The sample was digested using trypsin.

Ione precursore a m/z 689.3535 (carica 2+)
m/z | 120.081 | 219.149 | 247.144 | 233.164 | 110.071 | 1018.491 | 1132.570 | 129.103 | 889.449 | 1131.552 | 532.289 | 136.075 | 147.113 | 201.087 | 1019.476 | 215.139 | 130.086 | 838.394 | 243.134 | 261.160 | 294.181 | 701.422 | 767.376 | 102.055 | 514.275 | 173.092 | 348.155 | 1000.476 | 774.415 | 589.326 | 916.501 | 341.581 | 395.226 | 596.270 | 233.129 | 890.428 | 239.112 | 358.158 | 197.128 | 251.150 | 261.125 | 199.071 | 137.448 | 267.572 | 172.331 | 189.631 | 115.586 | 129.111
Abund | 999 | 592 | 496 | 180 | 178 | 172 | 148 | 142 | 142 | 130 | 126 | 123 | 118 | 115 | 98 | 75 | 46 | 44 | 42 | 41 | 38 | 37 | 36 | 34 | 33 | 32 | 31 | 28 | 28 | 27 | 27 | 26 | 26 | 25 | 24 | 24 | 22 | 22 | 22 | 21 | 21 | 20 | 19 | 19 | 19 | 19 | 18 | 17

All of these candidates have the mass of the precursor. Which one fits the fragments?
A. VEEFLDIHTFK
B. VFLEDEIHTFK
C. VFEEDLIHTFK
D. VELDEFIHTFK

The peptide is VFLEDEIHTFK (B). The counts of b and y ions that match are 5 for A, 8 for B, 6 for C and 4 for D.

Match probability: 0.99
Peaks accounted for: 102.055 E immonium, 110.071 H immonium, 120.081 F immonium, 129.103 y1-H2O, 130.086 y1-NH3, 147.113 y1, 215.139 int. LE-CO, 219.149 a2, 233.164 int. FL-CO, 239.112 int. HT, 243.134 int. LE, 247.144 b2, 251.150 int. IH, 261.160 int. FL, 294.181 y2, 395.226 y3, 514.275 y4-H2O, 532.289 y4, 774.415 y6, 889.449 y7, 1000.476 y8-H2O, 1018.491 y8